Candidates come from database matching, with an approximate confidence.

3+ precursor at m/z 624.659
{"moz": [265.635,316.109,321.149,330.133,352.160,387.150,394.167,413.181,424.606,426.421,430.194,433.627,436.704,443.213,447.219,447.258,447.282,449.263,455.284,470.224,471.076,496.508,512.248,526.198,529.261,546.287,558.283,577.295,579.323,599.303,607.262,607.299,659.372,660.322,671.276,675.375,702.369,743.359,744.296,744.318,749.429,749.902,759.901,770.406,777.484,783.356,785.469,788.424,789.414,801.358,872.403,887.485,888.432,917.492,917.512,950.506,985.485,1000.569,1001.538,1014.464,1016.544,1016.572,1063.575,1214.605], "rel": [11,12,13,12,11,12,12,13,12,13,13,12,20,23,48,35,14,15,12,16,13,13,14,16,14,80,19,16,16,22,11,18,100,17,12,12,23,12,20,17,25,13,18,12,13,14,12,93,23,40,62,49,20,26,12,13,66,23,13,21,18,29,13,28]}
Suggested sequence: KEEVGEEAIVELVENGK - fairly high
Mods: none; Calculated monoisotopic mass: 1870.9524 Da; Bond coverage: 7 of 16; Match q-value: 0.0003; From protein: Myosin-9 (MYH9, P35579); Protein's organism: Homo sapiens; Termini: one end was not made by the enzyme
Annotation:
330.133: EEA internal
387.150: GEEA internal
430.194: y4-NH3
436.704: b8++
443.213: EEAI internal
447.219: y4
455.284: IVEL internal
529.261: y5-NH3
546.287: y5
607.299: b11++
659.372: y6
770.406: y7-H2O
783.356: b7-H2O
788.424: y7
801.358: b7
872.403: b8
887.485: y8
985.485: b9
1000.569: y9

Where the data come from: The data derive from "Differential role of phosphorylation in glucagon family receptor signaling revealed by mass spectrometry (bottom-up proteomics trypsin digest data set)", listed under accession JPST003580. The sample material stems from Homo sapiens. Conditions of this sample: strain: FreeStyle 293-F; material: cells; treatment: vehicle (DMSO); time: 10 min. The peptides result from digestion with trypsin.